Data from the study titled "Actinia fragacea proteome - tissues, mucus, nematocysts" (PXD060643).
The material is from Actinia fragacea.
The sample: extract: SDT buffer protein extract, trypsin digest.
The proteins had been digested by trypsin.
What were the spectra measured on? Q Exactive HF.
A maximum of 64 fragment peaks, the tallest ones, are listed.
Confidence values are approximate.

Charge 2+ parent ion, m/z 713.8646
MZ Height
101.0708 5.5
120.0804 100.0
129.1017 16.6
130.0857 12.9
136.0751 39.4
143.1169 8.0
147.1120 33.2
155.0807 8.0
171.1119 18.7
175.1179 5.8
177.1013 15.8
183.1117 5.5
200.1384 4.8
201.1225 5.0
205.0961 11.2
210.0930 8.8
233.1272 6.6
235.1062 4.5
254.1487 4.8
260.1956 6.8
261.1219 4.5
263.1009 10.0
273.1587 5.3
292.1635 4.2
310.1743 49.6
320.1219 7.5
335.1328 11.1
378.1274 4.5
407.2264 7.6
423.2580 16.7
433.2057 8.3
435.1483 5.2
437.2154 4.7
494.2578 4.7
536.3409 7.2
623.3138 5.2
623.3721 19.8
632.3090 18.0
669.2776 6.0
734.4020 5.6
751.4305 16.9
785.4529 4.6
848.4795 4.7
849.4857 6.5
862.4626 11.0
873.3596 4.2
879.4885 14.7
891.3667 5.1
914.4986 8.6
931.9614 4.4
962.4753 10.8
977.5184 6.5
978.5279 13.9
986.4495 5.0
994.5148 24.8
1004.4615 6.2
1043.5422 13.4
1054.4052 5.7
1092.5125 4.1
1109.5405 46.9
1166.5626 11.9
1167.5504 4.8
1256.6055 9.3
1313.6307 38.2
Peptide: IGFDDQQSLIYK
Conf.: near certain
Modified residues: none
Theoretical neutral mass: 1425.7140 Da
Precursor mass error: +0.5 ppm
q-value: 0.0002
Protein: Acidic mammalian chitinase-like (LOC116305530, A0A6P8IZG9)
Residues: 612-623
Neutral mass: 1425.715 Da
Order not shown by the fragments: none
Annotated peaks:
* 101.0708 = Imm-Q
* 120.0804 = Imm-F
* 129.1017 = y1-H2O
* 130.0857 = y1-NH3
* 136.0751 = Imm-Y
* 143.1169 = a2
* 147.1120 = y1
* 171.1119 = b2
* 177.1013 = internal GF-CO
* 183.1117 = internal SL-H2O
* 201.1225 = internal SL
* 205.0961 = internal GF
* 235.1062 = internal FD-CO
* 263.1009 = internal FD
* 292.1635 = y2-H2O
* 310.1743 = y2
* 320.1219 = internal GFD
* 378.1274 = internal FDD
* 423.2580 = y3
* 433.2057 = b4
* 435.1483 = internal GFDD
* 536.3409 = y4
* 623.3721 = y5
* 734.4020 = y6-NH3
* 751.4305 = y6
* 862.4626 = y7-NH3
* 879.4885 = y7
* 986.4495 = b9-H2O
* 994.5148 = y8
* 1004.4615 = b9
* 1092.5125 = y9-NH3
* 1109.5405 = y9
* 1256.6055 = y10
* 1313.6307 = y11